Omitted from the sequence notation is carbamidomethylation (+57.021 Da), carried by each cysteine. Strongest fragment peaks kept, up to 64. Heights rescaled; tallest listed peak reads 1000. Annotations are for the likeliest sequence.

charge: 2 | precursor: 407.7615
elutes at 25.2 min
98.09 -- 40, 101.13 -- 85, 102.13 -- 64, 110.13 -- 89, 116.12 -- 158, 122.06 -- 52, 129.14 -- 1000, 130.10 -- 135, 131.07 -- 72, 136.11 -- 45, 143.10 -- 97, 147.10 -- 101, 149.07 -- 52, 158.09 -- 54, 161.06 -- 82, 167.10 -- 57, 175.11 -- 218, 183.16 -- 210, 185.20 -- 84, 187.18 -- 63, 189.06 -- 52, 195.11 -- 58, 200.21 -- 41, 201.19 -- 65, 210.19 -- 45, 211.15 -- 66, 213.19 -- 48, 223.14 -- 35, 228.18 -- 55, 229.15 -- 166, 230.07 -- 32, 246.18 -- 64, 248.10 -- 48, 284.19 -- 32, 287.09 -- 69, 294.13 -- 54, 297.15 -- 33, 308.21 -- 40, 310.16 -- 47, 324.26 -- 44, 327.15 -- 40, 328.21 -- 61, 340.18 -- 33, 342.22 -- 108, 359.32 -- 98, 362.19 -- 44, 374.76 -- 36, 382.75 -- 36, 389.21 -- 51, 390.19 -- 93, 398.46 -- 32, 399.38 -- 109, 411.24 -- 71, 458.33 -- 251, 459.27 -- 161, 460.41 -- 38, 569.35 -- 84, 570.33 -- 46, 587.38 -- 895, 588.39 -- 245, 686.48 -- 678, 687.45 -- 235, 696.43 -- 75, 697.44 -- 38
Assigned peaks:
ion	m/z
y1	175.11
y2	246.18
y3	359.32
y4	458.33
y5	587.38
y6	686.48
b5	569.35
y1-17	158.09
y2-17	229.15
y3-17	342.22
b2-18	210.19
b2-17	211.15
b3-17	340.18
a1	101.13
a2	200.21
y5 M+1	588.39
y6 M+1	687.45
Proposed sequence: KVEVLAR
Assignment confidence: almost certain
Elemental formula: C36H67N11O10
Monoisotopic mass: 813.5072 Da
Matched intensity: 45%
Backbone bonds with an ion: 6 of 6
Residues whose order the peaks leave open: none

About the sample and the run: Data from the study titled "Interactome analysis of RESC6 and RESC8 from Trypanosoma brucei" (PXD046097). The sample was prepared from Trypanosoma brucei. Recorded for this sample: strain: procyclic form 29-13; material: mitochondrial extract; extract: streptavidin pulldown of biotinylated proteins; genotype: parental (no TurboID). Enzyme: trypsin. Which instrument and fragmentation? Orbitrap Fusion Lumos and HCD. Low-resolution MS/MS; allow 0.5 m/z on fragment masses.